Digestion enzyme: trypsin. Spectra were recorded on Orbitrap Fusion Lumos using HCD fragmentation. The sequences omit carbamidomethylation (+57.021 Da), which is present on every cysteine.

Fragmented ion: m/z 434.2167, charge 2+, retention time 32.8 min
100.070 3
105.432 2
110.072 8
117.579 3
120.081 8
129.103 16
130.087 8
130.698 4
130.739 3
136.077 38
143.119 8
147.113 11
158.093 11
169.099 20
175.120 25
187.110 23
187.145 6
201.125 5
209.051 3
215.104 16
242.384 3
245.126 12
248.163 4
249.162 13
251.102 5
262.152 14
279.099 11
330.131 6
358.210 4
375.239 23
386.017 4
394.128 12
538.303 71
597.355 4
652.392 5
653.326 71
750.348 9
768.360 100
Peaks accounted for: imm Y (136.077) | y1-NH3 (158.093) | y1 (175.120) | a2 (187.110) | internal-IS (201.125) | b2 (215.104) | y2-NH3 (245.126) | internal-DY-CO (251.102) | y2 (262.152) | internal-DY (279.099) | b3 (330.131) | y3-NH3 (358.210) | y3 (375.239) | internal-DDY (394.128) | y4 (538.303) | y5 (653.326) | y6-H2O (750.348) | y6 (768.360)
Candidate: VDDYISR
Match probability: 99%
Alternatives: none close
PTMs: none
Precursor error: +6.3 ppm
Explained intensity: 77%
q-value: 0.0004
Stretches of unproven order: none